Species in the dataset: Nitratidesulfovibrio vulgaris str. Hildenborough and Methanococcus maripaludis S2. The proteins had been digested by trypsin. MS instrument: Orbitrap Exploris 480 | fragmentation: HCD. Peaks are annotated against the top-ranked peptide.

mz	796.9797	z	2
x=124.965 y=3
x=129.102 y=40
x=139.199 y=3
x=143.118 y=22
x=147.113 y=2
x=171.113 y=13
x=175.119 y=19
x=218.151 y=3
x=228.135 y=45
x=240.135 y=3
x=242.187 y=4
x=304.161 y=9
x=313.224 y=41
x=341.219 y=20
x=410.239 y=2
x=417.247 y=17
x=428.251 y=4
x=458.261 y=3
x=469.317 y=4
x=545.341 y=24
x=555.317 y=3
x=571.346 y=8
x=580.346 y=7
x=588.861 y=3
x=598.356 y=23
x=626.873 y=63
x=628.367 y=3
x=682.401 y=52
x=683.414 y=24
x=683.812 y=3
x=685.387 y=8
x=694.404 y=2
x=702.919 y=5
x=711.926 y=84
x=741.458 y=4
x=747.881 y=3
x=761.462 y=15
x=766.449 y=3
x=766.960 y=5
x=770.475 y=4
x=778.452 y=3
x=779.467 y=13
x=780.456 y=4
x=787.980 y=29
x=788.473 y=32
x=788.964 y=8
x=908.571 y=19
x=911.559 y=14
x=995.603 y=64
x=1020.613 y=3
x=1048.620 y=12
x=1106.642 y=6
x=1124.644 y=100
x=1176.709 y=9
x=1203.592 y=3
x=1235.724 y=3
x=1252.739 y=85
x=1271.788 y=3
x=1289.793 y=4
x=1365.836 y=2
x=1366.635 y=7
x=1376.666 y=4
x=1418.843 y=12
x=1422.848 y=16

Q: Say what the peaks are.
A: 1124.644: y9, 1252.739: y10, 711.926: y12++, 995.603: y8, 626.873: y10++, 682.401: y5, 228.135: b3, 313.224: a4, 788.473: prec-NH3++, 787.980: prec-H2O++, 683.414: y11++, 545.341: y4, 598.356: b6, 143.118: a2, 341.219: b4, 175.119: y1, 908.571: y7, 417.247: y3, 1422.848: y12, 761.462: y13++, 911.559: b9, 171.113: b2, 1048.620: b10, 1418.843: b13, 304.161: y2, 1176.709: b11, 685.387: b7, 580.346: b6-H2O, 1106.642: y9-H2O, 702.919: y12-H2O++, 242.187: int. IK, 469.317: b5, 780.456: b8-H2O, 1289.793: b12, 428.251: int. GIKE, 588.861: b11++, 458.261: int. IKES, 778.452: y6-NH3, 1271.788: b12-H2O, 1235.724: y10-NH3, 1365.836: y11

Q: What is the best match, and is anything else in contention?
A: AVGIKESLIHKIER - 0.99

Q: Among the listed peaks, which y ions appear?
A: y1, y2, y3, y4, y5, y7, y8, y9, y10, y11, y12 and y13.

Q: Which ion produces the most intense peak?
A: The identity of the m/z 1124.644 peak is y9: the last 9 residues (ESLIHKIER), charge 1+.

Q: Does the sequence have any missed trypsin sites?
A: Total missed: 2 (after K5 and K11).